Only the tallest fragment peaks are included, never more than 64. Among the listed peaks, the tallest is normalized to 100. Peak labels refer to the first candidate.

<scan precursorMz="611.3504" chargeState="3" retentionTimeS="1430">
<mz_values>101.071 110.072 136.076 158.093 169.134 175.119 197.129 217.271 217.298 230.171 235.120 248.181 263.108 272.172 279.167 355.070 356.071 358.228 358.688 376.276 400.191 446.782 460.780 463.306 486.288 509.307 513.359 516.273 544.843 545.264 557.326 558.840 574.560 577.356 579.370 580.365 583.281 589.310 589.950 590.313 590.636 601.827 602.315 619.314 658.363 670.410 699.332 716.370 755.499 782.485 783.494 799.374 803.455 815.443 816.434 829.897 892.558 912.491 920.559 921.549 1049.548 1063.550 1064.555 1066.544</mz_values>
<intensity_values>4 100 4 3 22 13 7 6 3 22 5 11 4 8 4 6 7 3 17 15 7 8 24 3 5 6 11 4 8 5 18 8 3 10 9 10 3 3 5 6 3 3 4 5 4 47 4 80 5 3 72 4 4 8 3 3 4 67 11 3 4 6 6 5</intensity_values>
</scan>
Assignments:
y1 +R	175.119
y6	619.314
y7 +P	716.370
y7++	358.688
y8 +V	815.443
y9 +P	912.491
y10 +H	1049.548
b1 +[TMT6plex]-Q	358.228
b2 +Q	486.288
b3 +A	557.326
b4 +L	670.410
b5 +L	783.494
b6 +H	920.559
b6++	460.780
b7++ +P	509.307
b8++ +V	558.840
y1-NH3	158.093
y5-NH3	545.264
y10-H2O++	516.273
a5	755.499
a6	892.558
internal-PV-CO	169.134
internal-PV	197.129
internal-HP	235.120
imm. Q	101.071
imm. H	110.072
whole tag	230.171
Candidate: [TMT6plex]-QQALLHPVPGQTTGR
Certainty: 0.99
PTMs: a TMT 6/10/11-plex tag on the N-terminus; Molecular formula: C77[13C]4H135N24[15N]O23; Intensity explained: 73%; Bonds covered: 10 of 14; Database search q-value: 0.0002; Order taken from the database: G10-G14

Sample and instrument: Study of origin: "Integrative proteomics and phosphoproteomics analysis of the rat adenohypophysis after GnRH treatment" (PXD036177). Derived from Rattus norvegicus. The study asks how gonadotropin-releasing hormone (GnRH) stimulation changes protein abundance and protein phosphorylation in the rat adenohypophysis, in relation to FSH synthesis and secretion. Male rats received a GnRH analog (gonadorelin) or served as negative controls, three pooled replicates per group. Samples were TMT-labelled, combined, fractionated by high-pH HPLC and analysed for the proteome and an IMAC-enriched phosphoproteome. For digestion, trypsin was used. Fragment spectra were generated by HCD and measured on Q Exactive HF.